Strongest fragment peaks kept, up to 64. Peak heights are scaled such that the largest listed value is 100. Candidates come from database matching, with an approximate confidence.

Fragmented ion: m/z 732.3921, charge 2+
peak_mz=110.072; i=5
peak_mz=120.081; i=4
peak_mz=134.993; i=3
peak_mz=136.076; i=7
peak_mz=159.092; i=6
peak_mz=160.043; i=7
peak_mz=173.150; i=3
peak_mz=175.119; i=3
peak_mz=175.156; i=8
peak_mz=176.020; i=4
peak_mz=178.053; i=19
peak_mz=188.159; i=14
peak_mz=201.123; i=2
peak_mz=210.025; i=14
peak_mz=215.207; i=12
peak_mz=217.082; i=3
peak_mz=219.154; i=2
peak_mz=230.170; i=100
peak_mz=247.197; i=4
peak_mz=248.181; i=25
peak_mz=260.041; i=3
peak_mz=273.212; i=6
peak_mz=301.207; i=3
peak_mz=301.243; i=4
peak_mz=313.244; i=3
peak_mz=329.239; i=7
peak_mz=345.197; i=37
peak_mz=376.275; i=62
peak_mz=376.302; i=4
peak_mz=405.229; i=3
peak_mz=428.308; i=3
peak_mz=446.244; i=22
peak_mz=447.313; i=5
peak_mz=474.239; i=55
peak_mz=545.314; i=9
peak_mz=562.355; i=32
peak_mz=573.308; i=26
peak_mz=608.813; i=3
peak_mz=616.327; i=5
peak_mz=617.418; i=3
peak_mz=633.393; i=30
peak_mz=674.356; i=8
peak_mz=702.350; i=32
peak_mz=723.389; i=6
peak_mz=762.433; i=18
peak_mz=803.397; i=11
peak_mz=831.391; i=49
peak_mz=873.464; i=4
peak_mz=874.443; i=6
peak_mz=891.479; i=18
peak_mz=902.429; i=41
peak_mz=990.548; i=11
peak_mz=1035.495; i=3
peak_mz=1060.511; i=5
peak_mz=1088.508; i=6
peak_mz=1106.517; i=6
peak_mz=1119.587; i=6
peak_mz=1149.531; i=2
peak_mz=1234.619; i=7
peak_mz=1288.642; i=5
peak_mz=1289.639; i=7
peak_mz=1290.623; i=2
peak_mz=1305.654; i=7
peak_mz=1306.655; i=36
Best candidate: [TMT6plex]-DEVEEAWK[TMT6plex]
Certainty: 99%
Modified residues: a TMT 6/10/11-plex tag on the N-terminus and a TMT 6/10/11-plex tag on K8; Monoisotopic mass: 1462.7710 Da; Error: -0.9 ppm; Intensity explained: 69%; Bonds covered: 7 of 7; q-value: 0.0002
Interpreted peaks: {"y1": 376.275, "y2": 562.355, "y3": 633.393, "y4": 762.433, "y5": 891.479, "y5 2+": 446.244, "y6": 990.548, "y7": 1119.587, "b1": 345.197, "b2": 474.239, "b3": 573.308, "b4": 702.350, "b5": 831.391, "b6": 902.429, "b7": 1088.508, "y5-H2O": 873.464, "y5-NH3": 874.443, "a3": 545.314, "a4": 674.356, "a5": 803.397, "a7": 1060.511, "precursor-H2O 2+": 723.389, "imm. W": 159.092, "tag ion": 230.170}

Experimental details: The protease here was trypsin.